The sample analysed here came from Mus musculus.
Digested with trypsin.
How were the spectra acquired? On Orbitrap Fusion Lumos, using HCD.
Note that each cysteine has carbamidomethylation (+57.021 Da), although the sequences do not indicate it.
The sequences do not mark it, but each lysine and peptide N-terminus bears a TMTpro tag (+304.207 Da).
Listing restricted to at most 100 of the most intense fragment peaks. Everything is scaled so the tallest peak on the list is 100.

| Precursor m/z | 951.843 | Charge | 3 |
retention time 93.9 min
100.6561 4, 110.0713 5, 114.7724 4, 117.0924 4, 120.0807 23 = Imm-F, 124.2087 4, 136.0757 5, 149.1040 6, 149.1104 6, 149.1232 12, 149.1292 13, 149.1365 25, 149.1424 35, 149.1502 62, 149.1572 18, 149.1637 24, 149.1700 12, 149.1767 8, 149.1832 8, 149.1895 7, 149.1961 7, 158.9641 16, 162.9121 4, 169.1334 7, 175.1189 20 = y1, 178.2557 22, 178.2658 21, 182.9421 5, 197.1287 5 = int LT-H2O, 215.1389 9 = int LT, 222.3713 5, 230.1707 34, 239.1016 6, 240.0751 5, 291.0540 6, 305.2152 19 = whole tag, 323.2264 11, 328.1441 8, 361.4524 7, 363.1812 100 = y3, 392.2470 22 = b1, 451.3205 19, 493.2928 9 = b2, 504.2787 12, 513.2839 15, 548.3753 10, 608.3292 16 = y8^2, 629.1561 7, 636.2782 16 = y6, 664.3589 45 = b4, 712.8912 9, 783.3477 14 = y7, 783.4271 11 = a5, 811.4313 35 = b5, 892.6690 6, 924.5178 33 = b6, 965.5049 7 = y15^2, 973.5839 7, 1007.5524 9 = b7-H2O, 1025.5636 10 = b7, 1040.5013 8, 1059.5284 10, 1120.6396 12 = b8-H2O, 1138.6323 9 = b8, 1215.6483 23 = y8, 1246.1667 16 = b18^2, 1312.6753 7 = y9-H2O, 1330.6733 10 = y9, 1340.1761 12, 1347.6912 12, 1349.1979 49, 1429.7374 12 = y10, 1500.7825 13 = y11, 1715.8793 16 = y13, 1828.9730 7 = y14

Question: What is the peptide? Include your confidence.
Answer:
1) STGNFLTLSQAVDKFSADGMR (very strong, 99%)

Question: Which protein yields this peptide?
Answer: Leucine--tRNA ligase, cytoplasmic (Lars1, Q8BMJ2), residues 722 to 742.